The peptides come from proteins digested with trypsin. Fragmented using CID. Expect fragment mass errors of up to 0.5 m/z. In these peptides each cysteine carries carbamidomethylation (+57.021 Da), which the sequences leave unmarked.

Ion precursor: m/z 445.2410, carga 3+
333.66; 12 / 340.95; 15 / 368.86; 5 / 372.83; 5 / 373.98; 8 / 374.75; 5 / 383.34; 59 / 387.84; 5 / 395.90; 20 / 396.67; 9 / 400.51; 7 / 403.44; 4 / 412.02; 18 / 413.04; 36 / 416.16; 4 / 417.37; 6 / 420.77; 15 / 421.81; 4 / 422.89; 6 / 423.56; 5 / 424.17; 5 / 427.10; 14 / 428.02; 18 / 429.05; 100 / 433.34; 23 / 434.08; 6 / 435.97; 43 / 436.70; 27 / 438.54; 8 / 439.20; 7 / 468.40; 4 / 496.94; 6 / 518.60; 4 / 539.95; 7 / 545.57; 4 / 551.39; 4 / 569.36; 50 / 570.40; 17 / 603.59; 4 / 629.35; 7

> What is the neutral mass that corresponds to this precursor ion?
1332.701 Da, from (m/z − 1.00728) × 3.

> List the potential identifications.
[Formyl]-VKSPEPVTSHPK
Posterior probability: 85%

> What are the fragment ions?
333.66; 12 [b6++] / 340.95; 15 [?] / 368.86; 5 [?] / 372.83; 5 [?] / 373.98; 8 [?] / 374.75; 5 [?] / 383.34; 59 [y7++ or b7++] / 387.84; 5 [?] / 395.90; 20 [?] / 396.67; 9 [?] / 400.51; 7 [?] / 403.44; 4 [?] / 412.02; 18 [?] / 413.04; 36 [?] / 416.16; 4 [?] / 417.37; 6 [?] / 420.77; 15 [?] / 421.81; 4 [?] / 422.89; 6 [?] / 423.56; 5 [?] / 424.17; 5 [?] / 427.10; 14 [?] / 428.02; 18 [?] / 429.05; 100 [?] / 433.34; 23 [?] / 434.08; 6 [?] / 435.97; 43 [?] / 436.70; 27 [?] / 438.54; 8 [?] / 439.20; 7 [?] / 468.40; 4 [?] / 496.94; 6 [?] / 518.60; 4 [?] / 539.95; 7 [?] / 545.57; 4 [?] / 551.39; 4 [?] / 569.36; 50 [y5 or b5] / 570.40; 17 [?] / 603.59; 4 [?] / 629.35; 7 [?]

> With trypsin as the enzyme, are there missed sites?
Missed cleavages: 1; C-terminal to K2.